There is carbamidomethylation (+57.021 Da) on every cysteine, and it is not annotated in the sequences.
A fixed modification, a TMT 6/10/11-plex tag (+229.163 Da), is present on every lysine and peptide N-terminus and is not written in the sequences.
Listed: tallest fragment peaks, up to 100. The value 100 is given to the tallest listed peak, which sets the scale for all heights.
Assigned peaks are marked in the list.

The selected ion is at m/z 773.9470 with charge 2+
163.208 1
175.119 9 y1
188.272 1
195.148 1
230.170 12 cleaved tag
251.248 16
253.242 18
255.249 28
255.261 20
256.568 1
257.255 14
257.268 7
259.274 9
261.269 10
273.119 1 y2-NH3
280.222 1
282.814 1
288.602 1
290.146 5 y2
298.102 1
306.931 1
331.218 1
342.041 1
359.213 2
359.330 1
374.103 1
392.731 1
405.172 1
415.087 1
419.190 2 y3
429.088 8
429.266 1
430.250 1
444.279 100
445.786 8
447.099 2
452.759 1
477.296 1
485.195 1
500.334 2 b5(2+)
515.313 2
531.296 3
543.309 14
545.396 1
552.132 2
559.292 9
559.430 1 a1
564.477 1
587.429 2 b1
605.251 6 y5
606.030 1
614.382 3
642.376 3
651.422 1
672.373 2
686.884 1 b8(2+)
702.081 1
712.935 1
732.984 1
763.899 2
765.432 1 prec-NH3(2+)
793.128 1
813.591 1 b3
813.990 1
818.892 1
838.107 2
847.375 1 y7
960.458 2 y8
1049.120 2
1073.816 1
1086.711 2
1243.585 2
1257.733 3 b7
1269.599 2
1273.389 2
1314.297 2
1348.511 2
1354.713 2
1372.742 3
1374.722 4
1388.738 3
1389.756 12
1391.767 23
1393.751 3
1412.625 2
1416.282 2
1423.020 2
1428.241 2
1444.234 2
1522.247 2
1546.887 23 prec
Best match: KLLEGEEDR - fairly high, 90%
Modified residues: only the fixed ones; Formula: C61[13C]8H117N15[15N]2O22; Calculated mass: 1545.8768 Da; Precursor error: +1.7 ppm; Matched intensity: 16%; Bonds covered: 8 of 8

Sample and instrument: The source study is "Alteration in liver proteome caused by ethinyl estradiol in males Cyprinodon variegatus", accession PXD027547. Sample origin: Cyprinodon variegatus. Conditions of this sample: run type: fraction series; material: liver; sex: male; TMT mix: 5 ethinyl estradiol 100 ng/L pools and 5 solvent control (DMSO) pools; time: 7 days exposure. The sample was digested using trypsin. The instrument used was LTQ Orbitrap Elite.